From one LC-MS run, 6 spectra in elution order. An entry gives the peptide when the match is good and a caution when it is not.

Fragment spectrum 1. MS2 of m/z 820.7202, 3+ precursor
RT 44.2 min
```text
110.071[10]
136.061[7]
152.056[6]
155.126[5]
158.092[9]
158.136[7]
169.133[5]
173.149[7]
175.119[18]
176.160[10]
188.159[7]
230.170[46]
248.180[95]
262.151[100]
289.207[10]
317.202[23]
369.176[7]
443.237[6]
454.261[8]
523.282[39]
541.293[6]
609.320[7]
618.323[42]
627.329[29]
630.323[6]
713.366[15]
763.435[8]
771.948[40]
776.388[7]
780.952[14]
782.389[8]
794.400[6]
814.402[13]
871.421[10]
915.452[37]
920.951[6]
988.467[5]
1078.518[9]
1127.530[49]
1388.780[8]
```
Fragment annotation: no assignments
Ranked matches: none found

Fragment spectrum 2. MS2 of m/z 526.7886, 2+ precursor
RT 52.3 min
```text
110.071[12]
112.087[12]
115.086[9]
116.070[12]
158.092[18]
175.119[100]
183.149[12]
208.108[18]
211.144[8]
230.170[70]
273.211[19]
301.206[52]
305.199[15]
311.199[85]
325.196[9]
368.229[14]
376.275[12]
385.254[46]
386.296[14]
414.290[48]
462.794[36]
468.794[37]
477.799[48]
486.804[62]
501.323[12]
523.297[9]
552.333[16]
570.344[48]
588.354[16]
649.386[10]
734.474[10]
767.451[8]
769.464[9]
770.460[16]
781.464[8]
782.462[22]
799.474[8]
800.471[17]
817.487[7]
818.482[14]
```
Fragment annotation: no assignments
Ranked matches: no peptide assigned

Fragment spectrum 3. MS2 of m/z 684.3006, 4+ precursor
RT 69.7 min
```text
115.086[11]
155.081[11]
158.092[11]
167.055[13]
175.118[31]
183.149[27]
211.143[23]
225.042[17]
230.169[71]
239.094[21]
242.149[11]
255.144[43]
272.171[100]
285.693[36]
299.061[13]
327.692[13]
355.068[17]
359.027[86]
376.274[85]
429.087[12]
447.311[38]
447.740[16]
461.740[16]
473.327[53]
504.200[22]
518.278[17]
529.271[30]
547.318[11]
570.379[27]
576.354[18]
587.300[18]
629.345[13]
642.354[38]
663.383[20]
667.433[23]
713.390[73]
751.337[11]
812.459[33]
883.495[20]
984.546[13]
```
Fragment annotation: no assignments
Ranked matches: unknown

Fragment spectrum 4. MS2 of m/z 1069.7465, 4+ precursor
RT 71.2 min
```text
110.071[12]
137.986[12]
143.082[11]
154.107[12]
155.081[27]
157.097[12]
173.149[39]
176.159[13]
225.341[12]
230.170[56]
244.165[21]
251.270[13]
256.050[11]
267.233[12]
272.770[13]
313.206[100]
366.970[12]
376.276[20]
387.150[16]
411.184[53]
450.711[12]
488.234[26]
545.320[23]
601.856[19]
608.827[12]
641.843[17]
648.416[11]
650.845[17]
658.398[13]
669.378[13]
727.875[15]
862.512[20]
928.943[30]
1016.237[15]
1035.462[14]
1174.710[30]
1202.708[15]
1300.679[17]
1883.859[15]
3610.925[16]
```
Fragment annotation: no assignments
Ranked matches: unidentified

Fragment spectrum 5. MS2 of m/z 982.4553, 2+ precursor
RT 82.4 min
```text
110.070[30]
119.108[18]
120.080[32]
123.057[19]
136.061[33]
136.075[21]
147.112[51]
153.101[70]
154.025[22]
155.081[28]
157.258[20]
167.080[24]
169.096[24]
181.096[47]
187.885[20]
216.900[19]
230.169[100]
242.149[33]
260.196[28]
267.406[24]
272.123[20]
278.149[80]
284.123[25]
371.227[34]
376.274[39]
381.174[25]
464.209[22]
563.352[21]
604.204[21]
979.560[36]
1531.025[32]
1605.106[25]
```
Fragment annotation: 376.274 y_1 | 272.123 b_3 | 167.080 b_2-H2O | 120.080 immonium F | 230.169 tag ion
Ranked matches: {"(ac)-AASTDMAGLEES(ph)FRK(tmt)": 0.35, "other": 0.65}

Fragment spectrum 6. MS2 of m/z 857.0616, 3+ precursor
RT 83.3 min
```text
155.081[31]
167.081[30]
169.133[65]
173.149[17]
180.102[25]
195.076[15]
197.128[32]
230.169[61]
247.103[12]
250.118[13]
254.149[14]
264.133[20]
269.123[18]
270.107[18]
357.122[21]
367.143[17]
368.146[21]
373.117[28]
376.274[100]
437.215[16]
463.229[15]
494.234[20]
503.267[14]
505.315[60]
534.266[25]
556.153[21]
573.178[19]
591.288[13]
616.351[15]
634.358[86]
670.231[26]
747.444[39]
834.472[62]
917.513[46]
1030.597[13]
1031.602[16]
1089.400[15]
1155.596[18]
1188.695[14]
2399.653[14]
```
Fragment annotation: no assignments
Ranked matches: no confident match

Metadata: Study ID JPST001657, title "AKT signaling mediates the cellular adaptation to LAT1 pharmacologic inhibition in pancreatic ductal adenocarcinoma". This sample is of Homo sapiens origin. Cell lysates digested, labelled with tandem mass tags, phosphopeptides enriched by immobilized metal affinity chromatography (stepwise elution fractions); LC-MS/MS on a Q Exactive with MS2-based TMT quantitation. The proteins had been digested by trypsin. What were the spectra measured on? Q Exactive.